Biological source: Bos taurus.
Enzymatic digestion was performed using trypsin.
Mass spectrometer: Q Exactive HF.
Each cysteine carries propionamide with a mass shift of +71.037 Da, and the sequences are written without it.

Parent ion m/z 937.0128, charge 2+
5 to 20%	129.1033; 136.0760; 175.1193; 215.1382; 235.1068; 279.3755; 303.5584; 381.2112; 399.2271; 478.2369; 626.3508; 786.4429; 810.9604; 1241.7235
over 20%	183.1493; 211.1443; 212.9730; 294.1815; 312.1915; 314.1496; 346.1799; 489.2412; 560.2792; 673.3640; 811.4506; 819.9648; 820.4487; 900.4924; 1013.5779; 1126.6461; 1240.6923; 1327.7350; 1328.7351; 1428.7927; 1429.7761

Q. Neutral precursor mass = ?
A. Evaluating 2 × (m/z − 1.00728) gives 1872.011 Da.

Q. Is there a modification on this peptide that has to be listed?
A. Yes: methylation on E14.

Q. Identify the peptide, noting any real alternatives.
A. FSPLTSNLINLLAE(+14.02)NGR, 90%

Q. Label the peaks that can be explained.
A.
y1 175.12
y3 346.18
y4 489.24
y5 560.28
y6 673.36
y7 786.44
y8 900.49
y9 1013.58
y10 1126.65
y11 1240.69
y12 1327.74
y13 1428.79
y15++ 819.96
b2 235.11
y15-H2O++ 810.96
y15-NH3++ 811.45
b3-H2O 314.15
int. PL-CO 183.15
int. PL 211.14
int. LT 215.14
int. PLT-H2O 294.18
int. PLT 312.19
int. SPLT 399.23
int. PLTSNL 626.35
y12 iso1 1328.74

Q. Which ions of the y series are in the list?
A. y1, y3, y4, y5, y6, y7, y8, y9, y10, y11, y12, y13 and y15.